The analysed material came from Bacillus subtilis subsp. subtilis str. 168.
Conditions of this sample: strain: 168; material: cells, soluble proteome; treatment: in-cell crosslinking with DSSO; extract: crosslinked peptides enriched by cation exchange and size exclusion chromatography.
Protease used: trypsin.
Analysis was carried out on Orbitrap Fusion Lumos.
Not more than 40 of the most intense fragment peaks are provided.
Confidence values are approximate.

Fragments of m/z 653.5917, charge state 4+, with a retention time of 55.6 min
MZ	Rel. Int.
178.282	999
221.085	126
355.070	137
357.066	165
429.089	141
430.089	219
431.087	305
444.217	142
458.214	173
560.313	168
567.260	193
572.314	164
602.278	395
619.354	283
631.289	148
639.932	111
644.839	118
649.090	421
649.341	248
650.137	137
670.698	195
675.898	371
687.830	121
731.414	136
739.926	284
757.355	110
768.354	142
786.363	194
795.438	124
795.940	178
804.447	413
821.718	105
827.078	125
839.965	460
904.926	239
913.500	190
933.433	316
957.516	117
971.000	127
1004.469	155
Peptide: KDETGAPSFAEQLNIHTGLVQSLR
Match probability: 0.90
PTMs: none | Elemental formula: C113H183N33O38 | Backbone bonds with an ion: 7 of 23 | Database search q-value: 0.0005 | Protein's organism: Bacillus subtilis | Neutral mass: 2610.338 Da
Explained peaks:
b(9)-H2O^2	458.214
y(15)^3	560.313
b(11)^2	567.260
b(6)	602.278
y(11)^2	619.354
b(12)^2	631.289
precursor-H2O^4	649.090
precursor-NH3^4	649.341
y(18)^3	670.698
y(12)^2	675.898
b(13)^2	687.830
y(13)-NH3^2	731.414
y(13)^2	739.926
b(8)-H2O	768.354
b(8)	786.363
y(14)-H2O^2	795.438
y(14)-NH3^2	795.940
y(14)^2	804.447
y(15)^2	839.965
y(16)^2	913.500
b(9)	933.433
b(10)	1004.469